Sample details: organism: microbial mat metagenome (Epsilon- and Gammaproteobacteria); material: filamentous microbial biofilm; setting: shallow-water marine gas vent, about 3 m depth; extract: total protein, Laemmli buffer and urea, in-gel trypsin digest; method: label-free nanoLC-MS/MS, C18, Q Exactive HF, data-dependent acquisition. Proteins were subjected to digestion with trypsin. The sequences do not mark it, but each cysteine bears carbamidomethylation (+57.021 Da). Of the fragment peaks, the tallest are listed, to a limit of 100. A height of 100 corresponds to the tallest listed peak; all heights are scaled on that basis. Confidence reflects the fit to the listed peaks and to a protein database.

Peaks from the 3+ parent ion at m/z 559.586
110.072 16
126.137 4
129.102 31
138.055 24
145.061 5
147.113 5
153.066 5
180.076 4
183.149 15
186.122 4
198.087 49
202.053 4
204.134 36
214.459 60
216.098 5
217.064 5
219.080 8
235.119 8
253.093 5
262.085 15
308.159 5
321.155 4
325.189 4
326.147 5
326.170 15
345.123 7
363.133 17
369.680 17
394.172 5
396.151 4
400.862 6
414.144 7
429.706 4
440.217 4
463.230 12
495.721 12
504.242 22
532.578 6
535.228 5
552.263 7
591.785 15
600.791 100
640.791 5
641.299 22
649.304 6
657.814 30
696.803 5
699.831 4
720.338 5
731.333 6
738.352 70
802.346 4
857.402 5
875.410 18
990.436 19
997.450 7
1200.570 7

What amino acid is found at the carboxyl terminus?
Lysine (K).

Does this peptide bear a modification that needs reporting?
Yes, the following: oxidation on M4.

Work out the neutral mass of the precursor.
Computed: 1675.736 Da. Method: (m/z − 1.00728) × 3.

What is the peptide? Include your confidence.
GSAM(+15.99)NPIDHPHGGGEGK [99%]

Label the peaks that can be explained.
imm(H) at 110.07 | y1-H2O at 129.10 | b2 at 145.06 | y1 at 147.11 | y2-H2O at 186.12 | b3-H2O at 198.09 | y2 at 204.13 | b3 at 216.10 | internal AM(+15.99) at 219.08 | internal HP at 235.12 | internal DH at 253.09 | internal M(+15.99)N at 262.09 | y7++ at 321.16 | internal NPI at 325.19 | internal PID at 326.17 | b4-H2O at 345.12 | b4 at 363.13 | y8++ at 369.68 | internal PIDH at 463.23 | y10++ at 495.72 | y6 at 504.24 | internal PHGGGE at 535.23 | y11++ at 552.26 | y12-H2O++ at 591.79 | y12++ at 600.79 | y7 at 641.30 | y13-NH3++ at 649.30 | y13++ at 657.81 | y8-H2O at 720.34 | y14++ at 731.33 | y8 at 738.35 | b8 at 802.35 | y9-H2O at 857.40 | y9 at 875.41 | y10 at 990.44 | y12 at 1200.57

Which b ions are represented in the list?
b2, b3, b4 and b8.

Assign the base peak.
It is y12++ at m/z 600.791: the last 12 residues (PIDHPHGGGEGK), charge 2+.

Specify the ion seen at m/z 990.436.
At m/z 990.436: y10, corresponding to the last 10 residues (DHPHGGGEGK), charge 1+.